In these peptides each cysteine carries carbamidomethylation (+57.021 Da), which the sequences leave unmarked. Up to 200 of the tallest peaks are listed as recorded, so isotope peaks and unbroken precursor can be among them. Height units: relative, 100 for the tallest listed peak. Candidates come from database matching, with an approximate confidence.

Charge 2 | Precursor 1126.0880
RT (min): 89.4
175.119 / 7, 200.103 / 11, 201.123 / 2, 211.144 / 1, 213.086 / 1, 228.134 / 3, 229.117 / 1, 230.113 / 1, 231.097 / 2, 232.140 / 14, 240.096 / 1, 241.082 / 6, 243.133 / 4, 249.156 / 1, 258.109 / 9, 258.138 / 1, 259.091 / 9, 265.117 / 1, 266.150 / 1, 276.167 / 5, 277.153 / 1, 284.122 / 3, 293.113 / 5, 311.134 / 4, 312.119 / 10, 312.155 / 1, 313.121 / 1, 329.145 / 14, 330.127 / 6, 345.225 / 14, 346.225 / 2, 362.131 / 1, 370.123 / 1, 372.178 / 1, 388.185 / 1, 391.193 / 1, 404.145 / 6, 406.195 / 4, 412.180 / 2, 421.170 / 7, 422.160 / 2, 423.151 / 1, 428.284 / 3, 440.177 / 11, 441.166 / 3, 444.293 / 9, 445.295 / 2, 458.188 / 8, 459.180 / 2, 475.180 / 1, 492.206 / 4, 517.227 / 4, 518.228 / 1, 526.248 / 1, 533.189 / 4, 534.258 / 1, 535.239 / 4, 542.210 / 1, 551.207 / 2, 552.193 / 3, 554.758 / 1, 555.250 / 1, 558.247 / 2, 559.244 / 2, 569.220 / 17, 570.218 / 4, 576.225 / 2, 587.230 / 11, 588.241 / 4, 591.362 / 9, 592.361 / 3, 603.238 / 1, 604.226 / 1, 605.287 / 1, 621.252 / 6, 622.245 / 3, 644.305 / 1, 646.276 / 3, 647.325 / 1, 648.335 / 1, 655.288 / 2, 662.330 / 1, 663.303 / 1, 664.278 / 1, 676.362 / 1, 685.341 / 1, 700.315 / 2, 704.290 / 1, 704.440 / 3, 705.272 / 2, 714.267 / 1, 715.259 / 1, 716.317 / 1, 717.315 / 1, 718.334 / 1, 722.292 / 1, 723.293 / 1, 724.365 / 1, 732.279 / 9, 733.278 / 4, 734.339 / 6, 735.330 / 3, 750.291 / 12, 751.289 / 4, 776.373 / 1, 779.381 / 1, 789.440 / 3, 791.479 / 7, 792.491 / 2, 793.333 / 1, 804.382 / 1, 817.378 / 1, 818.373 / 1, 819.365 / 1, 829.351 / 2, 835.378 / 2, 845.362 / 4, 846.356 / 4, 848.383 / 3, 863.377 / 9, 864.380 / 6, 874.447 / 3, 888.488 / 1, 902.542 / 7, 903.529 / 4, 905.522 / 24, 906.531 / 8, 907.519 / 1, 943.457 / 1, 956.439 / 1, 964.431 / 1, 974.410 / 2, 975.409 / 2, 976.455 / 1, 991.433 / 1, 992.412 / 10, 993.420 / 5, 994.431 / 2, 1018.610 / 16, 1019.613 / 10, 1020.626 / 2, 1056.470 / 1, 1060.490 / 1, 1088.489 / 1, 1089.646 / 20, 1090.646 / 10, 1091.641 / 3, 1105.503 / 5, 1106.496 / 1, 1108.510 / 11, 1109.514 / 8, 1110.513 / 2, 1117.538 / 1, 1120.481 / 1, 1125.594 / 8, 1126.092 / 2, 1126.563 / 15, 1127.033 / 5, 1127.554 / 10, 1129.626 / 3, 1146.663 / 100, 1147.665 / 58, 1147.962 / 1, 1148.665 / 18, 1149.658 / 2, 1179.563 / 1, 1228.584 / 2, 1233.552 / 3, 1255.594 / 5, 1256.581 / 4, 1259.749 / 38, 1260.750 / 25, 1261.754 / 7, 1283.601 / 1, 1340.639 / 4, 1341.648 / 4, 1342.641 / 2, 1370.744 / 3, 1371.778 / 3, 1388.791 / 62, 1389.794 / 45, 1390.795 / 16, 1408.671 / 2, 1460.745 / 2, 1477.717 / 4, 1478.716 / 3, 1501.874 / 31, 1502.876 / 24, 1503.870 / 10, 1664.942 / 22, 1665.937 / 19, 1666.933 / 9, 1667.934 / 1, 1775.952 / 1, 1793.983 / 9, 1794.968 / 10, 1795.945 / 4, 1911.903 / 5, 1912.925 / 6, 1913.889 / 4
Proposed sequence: EEAQEYIEIGAINSLFVLGR (prob. 99%)
Formula: C101H159N25O33
Precursor error: +3.7 ppm
Species: Nasonia vitripennis
Measured neutral mass: 2250.161 Da
Order taken from the database: none
Peak labels:
- 1146.66: y11
- 1388.79: y13
- 1147.67: y11 isotope
- 1389.79: y13 isotope
- 1259.75: y12
- 1501.87: y14
- 1260.75: y12 isotope
- 905.52: y8
- 1502.88: y14 isotope
- 1664.94: y15
- 1089.65: y10
- 1665.94: y15 isotope
- 1148.67: y11 2nd isotope
- 569.22: b5-H2O
- 1390.80: y13 2nd isotope
- 1018.61: y9
- 232.14: y2
- 329.15: int. EAQ
- 345.23: y3
- 750.29: b6
- 440.18: b4-H2O
- 587.23: b5
- 200.10: int. AQ
- 312.12: b3-H2O
- 1090.65: y10 isotope
- 992.41: b8
- 1019.61: y9 isotope
- 1503.87: y14 2nd isotope
- 1793.98: y16
- 444.29: y4
- 591.36: y5
- 732.28: b6-H2O
- 259.09: b2
- 1666.93: y15 2nd isotope
- 863.38: b7
- 258.11: int. QE
- 458.19: b4
- 906.53: y8 isotope
- 791.48: y7
- 1261.75: y12 2nd isotope
- 175.12: y1
- 421.17: int. QEY
- 241.08: b2-H2O
- 330.13: b3
- 864.38: b7 isotope
- 293.11: int. EY
- 993.42: b8 isotope
- 1105.50: b9
- 311.13: int. EAQ-H2O
- 751.29: b6 isotope
- 406.20: int. EYI
- 570.22: b5-H2O isotope
- 733.28: b6-H2O isotope
- 846.36: b7-NH3
- 845.36: b7-H2O
- 492.21: int. AQEY
- 243.13: int. IE
- 535.24: int. EYIE
- 704.44: y6
- 441.17: b4-NH3
- 592.36: y5 isotope
- 1091.64: y10 2nd isotope
- 228.13: int. IN
- 1371.78: y13-NH3
- 1233.55: b11
- 1129.63: y11-NH3
- 445.30: y4 isotope
- 231.10: a2
- 994.43: b8 2nd isotope
- 974.41: b8-H2O
- 975.41: b8-H2O isotope
- 201.12: int. SL
- 835.38: a7
- 346.23: y3 isotope
- 1667.93: y15 3rd isotope
- 534.26: int. QEYI
- 1775.95: y16-H2O
- 265.12: int. EY-CO
- 1088.49: b9-NH3
- 964.43: a8
- 230.11: int. QE-CO
- 240.10: int. QE-H2O
- 388.19: int. EYI-H2O
- 313.12: b3-H2O isotope
- 888.49: y8-NH3
- 277.15: int. YI

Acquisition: In terms of species, the sample is from Nasonia vitripennis. Proteomic profiling of heads, legs and testes of Nasonia vitripennis males across four successive pupal stages (white, red-eyed white, bicolor, black nymph), with a focus on testis differentiation. Each tissue and stage was sampled as three independent pools of 64 wasps. The protein sample was treated with trypsin for digestion. Acquisition instrument: Q Exactive HF.